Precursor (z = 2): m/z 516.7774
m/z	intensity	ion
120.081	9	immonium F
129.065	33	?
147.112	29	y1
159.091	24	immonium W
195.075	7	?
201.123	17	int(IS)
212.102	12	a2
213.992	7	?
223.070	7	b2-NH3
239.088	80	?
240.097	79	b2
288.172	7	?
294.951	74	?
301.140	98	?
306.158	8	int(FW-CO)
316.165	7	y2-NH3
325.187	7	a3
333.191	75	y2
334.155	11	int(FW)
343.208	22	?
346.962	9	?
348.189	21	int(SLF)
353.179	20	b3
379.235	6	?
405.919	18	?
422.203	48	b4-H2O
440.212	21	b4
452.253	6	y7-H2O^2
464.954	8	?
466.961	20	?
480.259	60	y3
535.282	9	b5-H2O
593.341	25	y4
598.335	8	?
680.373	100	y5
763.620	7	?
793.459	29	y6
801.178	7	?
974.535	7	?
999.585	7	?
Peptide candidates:
1. (-17.03)-QQISLFWK: high, 99%
Modified residues: cyclisation to pyroglutamate on the N-terminus
Formula: C51H73N11O12
Monoisotopic mass: 1031.5440 Da
Matched intensity: 59%
Backbone bonds with an ion: 6 of 7
Protein match: Interleukin-12 receptor subunit beta-2 (IL12RB2, Q99665)
Protein's organism: Homo sapiens
Observed mass: 1031.540 Da

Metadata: The sample comes from Homo sapiens. The digesting enzyme was trypsin. The spectra were recorded with HCD fragmentation.